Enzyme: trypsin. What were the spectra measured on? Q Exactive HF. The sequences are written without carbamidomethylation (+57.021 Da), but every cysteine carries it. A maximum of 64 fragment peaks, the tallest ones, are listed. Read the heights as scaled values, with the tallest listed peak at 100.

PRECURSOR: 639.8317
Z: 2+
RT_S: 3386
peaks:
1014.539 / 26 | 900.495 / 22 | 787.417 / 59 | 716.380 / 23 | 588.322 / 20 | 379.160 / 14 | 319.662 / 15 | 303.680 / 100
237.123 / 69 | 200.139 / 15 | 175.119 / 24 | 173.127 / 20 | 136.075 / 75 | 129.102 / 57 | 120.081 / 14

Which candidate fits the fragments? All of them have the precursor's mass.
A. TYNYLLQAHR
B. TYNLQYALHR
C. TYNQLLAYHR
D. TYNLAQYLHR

Answer: D, TYNLAQYLHR.

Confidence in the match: 0.99
Peak labels:
- immonium Y, 136.08
- y1, 175.12
- a2, 237.12
- b3, 379.16
- y4, 588.32
- y5, 716.38
- y6, 787.42
- y7, 900.50
- y8, 1014.54